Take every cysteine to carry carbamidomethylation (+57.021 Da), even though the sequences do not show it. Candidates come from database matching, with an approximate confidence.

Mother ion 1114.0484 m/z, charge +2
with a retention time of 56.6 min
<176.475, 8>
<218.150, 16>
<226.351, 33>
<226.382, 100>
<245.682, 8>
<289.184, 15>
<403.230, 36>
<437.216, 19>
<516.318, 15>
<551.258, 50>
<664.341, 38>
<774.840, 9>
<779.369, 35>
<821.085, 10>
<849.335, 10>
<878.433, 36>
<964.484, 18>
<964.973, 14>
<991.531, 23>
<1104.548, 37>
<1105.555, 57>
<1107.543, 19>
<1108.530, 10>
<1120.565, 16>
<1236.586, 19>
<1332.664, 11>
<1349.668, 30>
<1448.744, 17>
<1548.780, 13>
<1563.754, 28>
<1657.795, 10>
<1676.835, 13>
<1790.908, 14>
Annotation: 218.150 y2 +AK, 289.184 y3 +A, 403.230 y4 +N, 516.318 y5 +I, 1563.754 y14, 1676.835 y15 +I, 1790.908 y16 +N, 964.484 y17²⁺ +H, 437.216 b4, 551.258 b5 +N, 664.341 b6 +I
Ranking:
- LGEHNIEVLEGN(+0.98)EQ(+0.98)FINAAK (likely)
Precursor neutral mass: 2226.082 Da

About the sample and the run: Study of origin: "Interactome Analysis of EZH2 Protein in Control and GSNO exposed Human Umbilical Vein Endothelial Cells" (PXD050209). Sample species: Homo sapiens. The proteins underwent trypsin digestion. Fragmentation by HCD; spectra measured on Orbitrap Exploris 240.